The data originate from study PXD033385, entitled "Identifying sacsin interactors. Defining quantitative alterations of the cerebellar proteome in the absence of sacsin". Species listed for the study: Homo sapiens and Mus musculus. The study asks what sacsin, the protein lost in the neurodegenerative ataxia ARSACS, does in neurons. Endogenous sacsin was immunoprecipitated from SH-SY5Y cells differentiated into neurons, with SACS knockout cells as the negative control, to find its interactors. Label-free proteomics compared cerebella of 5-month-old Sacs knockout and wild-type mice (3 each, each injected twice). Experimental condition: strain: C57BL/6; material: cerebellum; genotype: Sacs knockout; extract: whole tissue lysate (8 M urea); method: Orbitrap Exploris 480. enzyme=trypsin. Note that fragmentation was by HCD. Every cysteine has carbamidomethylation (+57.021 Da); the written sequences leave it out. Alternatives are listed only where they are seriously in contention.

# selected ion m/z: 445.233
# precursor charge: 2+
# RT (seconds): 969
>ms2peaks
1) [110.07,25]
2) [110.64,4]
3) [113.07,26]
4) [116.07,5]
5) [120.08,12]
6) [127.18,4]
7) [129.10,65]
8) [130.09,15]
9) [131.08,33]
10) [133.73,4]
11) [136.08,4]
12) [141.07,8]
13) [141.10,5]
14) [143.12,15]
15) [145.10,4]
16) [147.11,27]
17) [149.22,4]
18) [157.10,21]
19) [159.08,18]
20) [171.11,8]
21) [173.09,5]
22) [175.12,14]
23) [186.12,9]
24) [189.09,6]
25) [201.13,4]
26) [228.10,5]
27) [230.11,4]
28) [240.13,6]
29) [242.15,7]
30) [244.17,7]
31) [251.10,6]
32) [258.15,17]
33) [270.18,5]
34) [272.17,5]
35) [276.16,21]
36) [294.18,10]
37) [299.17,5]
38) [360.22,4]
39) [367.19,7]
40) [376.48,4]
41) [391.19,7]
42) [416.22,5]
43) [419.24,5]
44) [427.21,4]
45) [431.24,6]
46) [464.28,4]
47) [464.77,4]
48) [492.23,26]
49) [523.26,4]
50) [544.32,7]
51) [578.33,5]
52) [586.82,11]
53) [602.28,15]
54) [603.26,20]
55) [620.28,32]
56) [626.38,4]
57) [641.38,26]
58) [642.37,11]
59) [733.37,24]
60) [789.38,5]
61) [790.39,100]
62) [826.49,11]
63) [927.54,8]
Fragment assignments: 129.10 a2, 130.09 y1-NH3, 143.12 GI-CO internal, 147.11 y1, 157.10 b2, 171.11 GI internal, 230.11 QT internal, 242.15 IQ internal, 258.15 y2-H2O, 270.18 b3, 276.16 y2, 299.17 GIQ internal, 367.19 y6 2+, 391.19 y3, 492.23 y4, 602.28 y5-H2O, 603.26 y5-NH3, 620.28 y5, 733.37 y6, 790.39 y7
Match: VGIQTDEK (0.99)
Modifications: none
Chemical formula: C37H64N10O15
Share of listed intensity explained: 55%
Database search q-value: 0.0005
From protein: Glutathione reductase, mitochondrial (Gsr, P47791)